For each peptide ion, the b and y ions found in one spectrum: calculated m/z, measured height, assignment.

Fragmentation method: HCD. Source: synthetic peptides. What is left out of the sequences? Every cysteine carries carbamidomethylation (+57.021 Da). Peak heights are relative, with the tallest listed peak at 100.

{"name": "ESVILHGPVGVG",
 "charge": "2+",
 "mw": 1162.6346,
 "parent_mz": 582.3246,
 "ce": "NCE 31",
 "mass_to_charge": [175.108, 217.082, 232.129, 316.150, 331.198, 368.703, 428.250, 429.234, 485.272, 495.274, 542.318, 622.331, 679.377, 735.415, 736.399, 833.452, 848.499, 932.520, 947.567, 989.541, 1034.599],
 "relInt": [38, 22, 23, 19, 2, 2, 6, 9, 15, 7, 4, 22, 22, 30, 31, 2, 38, 41, 15, 100, 5],
 "ann": ["y2", "b2", "y3", "b3", "y4", "b7^2+", "y5", "b4", "y6", "b10^2+", "b5", "y7", "b6", "y8", "b7", "b8", "y9", "b9", "y10", "b10", "y11"]}

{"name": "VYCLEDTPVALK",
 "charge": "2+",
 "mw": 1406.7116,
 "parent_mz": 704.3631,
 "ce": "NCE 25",
 "mass_to_charge": [147.113, 260.197, 263.139, 331.234, 423.170, 430.302, 527.355, 536.254, 573.297, 628.403, 654.829, 665.296, 743.430, 780.323, 872.472, 881.371, 985.556, 1077.492, 1145.587, 1148.529, 1261.613, 1308.650],
 "relInt": [15, 13, 53, 19, 84, 1, 28, 9, 100, 22, 30, 6, 44, 3, 84, 4, 68, 2, 65, 2, 2, 3],
 "ann": ["y1", "y2", "b2", "y3", "b3", "y4", "y5", "b4", "y10^2+", "y6", "y11^2+", "b5", "y7", "b6", "y8", "b7", "y9", "b9", "y10", "b10", "b11", "y11"]}

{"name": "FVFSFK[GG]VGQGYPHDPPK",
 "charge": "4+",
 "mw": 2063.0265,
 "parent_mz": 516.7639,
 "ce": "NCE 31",
 "mass_to_charge": [147.113, 244.166, 247.144, 297.156, 341.218, 345.682, 394.213, 455.725, 456.245, 479.581, 481.245, 519.754, 528.604, 548.265, 557.614, 593.304, 597.799, 606.637, 690.357, 718.868, 792.402, 835.918, 853.420, 870.451, 910.442, 1095.522, 1194.590],
 "relInt": [7, 13, 25, 1, 100, 6, 3, 2, 4, 1, 2, 2, 2, 11, 2, 3, 7, 6, 31, 3, 4, 3, 2, 2, 10, 6, 2],
 "ann": ["y1", "y2", "b2", "y5^2+", "y3", "y6^2+", "b3", "y8^2+", "y4", "y12^3+", "b4", "y9^2+", "y13^3+", "y10^2+", "y14^3+", "y5", "y11^2+", "y15^3+", "y6", "y12^2+", "y13^2+", "y14^2+", "y7", "b6", "y8", "y10", "y11"]}

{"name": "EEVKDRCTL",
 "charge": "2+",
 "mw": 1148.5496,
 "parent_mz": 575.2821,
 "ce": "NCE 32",
 "mass_to_charge": [132.102, 233.150, 259.092, 396.705, 446.239, 459.211, 509.735, 510.761, 549.281, 664.308, 792.403, 891.472],
 "relInt": [9, 7, 59, 35, 60, 7, 33, 13, 24, 77, 100, 52],
 "ann": ["y1", "y2", "b2", "y6^2+", "y7^2+", "b7^2+", "b8^2+", "y8^2+", "y4", "y5", "y6", "y7"]}

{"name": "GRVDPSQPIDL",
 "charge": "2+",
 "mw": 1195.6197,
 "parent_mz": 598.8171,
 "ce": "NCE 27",
 "mass_to_charge": [132.102, 247.129, 370.688, 419.214, 428.225, 457.266, 475.756, 525.278, 533.270, 570.306, 612.310, 740.369, 769.409, 950.505, 1065.532],
 "relInt": [3, 14, 6, 15, 11, 32, 3, 2, 2, 1, 5, 100, 1, 20, 8],
 "ann": ["y1", "y2", "b7^2+", "b8^2+", "b4", "y4", "b9^2+", "b5", "b10^2+", "y10^2+", "b6", "b7", "y7", "b9", "b10"]}